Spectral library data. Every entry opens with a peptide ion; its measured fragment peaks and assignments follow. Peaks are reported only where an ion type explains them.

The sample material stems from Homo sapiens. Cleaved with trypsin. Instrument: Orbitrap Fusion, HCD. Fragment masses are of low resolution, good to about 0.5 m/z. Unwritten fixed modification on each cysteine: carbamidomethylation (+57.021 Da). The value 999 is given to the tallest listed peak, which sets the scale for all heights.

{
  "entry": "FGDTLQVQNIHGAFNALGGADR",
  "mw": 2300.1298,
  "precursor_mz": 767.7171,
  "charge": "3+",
  "mz": [120.11,175.20,187.23,320.25,421.15,475.35,588.30,593.47,659.46,660.43,662.49,773.57,820.70,884.75,920.38,921.48,941.38,991.62,992.47,1003.53,1048.55,1049.56,1077.87,1185.62,1186.65,1412.70],
  "y": [999,218,159,329,226,264,301,418,578,307,129,153,622,782,276,182,600,440,243,169,773,656,161,811,403,140],
  "ann": ["immonium F","y1","b2-H2O","b3","b4","y5","y6","y12++","y7","y7 M+1","b6","y8","y16++","y17++","y9","y9 M+1","y18++","y10","y10 M+1","b9","y11","y11 M+1","y21++","y12","y12 M+1","y14"]
}
ID confidence: 0.99

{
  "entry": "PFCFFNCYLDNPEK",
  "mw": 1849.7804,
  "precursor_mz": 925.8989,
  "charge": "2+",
  "mz": [120.22,129.15,136.27,217.17,227.30,245.16,373.34,405.27,470.33,487.33,552.31,602.44,671.45,699.52,715.40,878.56,1038.55,1039.58,1136.43,1152.56,1299.69,1446.72,1447.70,1606.70],
  "y": [306,265,227,999,316,661,969,680,221,312,525,288,337,392,219,442,409,244,225,575,563,428,224,244],
  "ann": ["immonium F","y1-H2O","immonium Y","a2","b2-H2O","b2","y3","b3","y4-NH3","y4","b4","y5","a5","b5","y6","y7","y8","y8 M+1","b8","y9","y10","y11","y11 M+1","y12"]
}
ID confidence: 0.99